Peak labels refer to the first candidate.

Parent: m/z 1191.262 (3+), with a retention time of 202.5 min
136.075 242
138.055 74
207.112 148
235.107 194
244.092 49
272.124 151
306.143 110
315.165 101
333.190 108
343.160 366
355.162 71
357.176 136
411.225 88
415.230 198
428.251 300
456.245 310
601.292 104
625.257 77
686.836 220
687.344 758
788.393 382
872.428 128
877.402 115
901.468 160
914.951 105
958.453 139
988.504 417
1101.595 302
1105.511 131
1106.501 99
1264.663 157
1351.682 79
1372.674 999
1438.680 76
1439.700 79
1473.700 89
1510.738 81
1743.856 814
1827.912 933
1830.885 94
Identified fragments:
333.19 y(2) +WK
687.34 y(5) +PEQ
788.39 y(6) +T
901.47 y(7) +L
988.50 y(8) +S
1101.60 y(9) +L
1264.66 y(10) +Y
1351.68 y(11) +S
1743.86 y(15)
872.43 y(15)++
357.18 b(3) +[Acetyl]-VNT
914.95 b(17)++
207.11 YA-CO internal
235.11 YA internal
306.14 YAA internal
355.16 PEQ internal
136.08 imm. Y
Possible identities:
* [Acetyl]-VNTGVETTTPSKQSNNKYAASSYLSLTPEQWK: fairly high
Modifications: acetylation on the N-terminus; Elemental formula: C156H243N41O55; Explained intensity: 47%; Protein: Immunoglobulin lambda constant 6 (IGLC6, P0CF74); Residues: 49-80; Taxon: Homo sapiens; Order not shown by the fragments: V1-T3, G4-K17, Y18-S21, P28-Q30, W31-K32

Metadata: Derived from Homo sapiens. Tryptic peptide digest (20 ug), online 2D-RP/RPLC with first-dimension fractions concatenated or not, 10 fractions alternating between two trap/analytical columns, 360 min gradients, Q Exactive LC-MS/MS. Sample details: fraction: 02. Ion dissociation was performed by HCD.